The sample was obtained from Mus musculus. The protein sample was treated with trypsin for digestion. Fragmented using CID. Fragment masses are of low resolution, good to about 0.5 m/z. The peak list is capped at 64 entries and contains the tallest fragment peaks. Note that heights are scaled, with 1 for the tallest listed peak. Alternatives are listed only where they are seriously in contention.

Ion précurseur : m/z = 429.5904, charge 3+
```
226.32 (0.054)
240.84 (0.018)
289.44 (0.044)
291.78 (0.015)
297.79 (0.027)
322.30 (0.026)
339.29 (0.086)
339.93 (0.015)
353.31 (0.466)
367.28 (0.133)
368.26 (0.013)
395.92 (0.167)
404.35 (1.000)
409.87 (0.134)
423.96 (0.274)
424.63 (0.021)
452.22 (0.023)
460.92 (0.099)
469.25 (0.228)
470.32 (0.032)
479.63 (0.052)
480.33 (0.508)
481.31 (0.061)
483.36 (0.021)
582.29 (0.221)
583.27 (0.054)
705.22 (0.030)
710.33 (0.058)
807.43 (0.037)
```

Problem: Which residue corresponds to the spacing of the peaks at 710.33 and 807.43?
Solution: That is a gap of 97.10, so it matches proline (P) (residue mass 97.05).

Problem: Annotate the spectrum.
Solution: y2 322.30; a1 339.29; b4²⁺ 353.31; b1 367.28; b1 13C 368.26; y6-NH3²⁺ 395.92; y6²⁺ 404.35; b5²⁺ 409.87; precursor-H2O³⁺ 423.96; y7²⁺ 460.92; y3 469.25; y3 13C 470.32; b2 480.33; b2 13C 481.31; b6²⁺ 483.36; y4 582.29; y4 13C 583.27; y5 710.33; y6 807.43

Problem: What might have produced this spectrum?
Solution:
1) [TMT6plex]-HLPQIFFR (very high, 99%)

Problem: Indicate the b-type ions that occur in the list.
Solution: b1, b2, b4, b5 and b6.